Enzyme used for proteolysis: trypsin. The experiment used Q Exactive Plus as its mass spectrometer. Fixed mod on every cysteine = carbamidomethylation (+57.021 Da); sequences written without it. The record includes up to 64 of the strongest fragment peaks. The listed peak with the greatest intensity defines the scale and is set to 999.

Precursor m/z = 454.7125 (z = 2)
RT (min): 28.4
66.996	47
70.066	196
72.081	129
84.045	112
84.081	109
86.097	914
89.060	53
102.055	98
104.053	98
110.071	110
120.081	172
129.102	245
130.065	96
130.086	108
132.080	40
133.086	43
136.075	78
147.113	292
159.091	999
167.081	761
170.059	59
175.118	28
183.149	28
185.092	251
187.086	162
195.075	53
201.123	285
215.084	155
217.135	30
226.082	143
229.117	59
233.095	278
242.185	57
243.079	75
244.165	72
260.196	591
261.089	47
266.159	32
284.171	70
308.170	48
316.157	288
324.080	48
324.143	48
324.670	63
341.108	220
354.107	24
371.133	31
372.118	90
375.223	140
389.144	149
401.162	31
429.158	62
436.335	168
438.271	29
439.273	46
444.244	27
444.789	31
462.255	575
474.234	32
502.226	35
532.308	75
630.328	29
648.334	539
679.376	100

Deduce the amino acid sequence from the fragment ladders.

From precursor m/z 454.7125 and charge 2+, the neutral mass comes to 907.410 Da.

Start at 19.018 (water plus a proton) and follow the y series from the C-terminus:
y1 147.113: +128.095 = K
y2 260.196: +113.083 = L/I
y3 375.223: +115.027 = D
y4 462.255: +87.032 = S
y5 648.334: +186.079 = W
From the last y ion to the whole peptide (MH+): 260.08 = a gap that fits E + M (order open)

What the steps support is [260.08 Da]WSDLK; they leave the rest open. L = Leu or Ile.

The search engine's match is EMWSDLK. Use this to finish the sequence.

EM accounts for the 260.08 gap (calc. 260.083).
Whole peptide: calculated 907.411 Da, measured 907.410.

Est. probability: 0.99
Fragment assignments: 84.045: imm E-H2O, 84.081: imm K-NH3, 86.097: imm L/I, 102.055: a(1)+, 104.053: imm M, 129.102: y(1)-H2O+, 130.086: y(1)-NH3+, 147.113: y(1)+, 159.091: imm W, 201.123: int(DL-CO), 229.117: int(DL), 233.095: a(2)+, 242.185: y(2)-H2O+, 243.079: b(2)-H2O+, 260.196: y(2)+, 261.089: b(2)+, 316.157: y(5)-NH3++, 324.670: y(5)++, 371.133: int(WSD-H2O), 375.223: y(3)+, 389.144: int(WSD), 429.158: b(3)-H2O+, 444.244: y(4)-H2O+, 462.255: y(4)+, 502.226: int(WSDL), 630.328: y(5)-H2O+, 648.334: y(5)+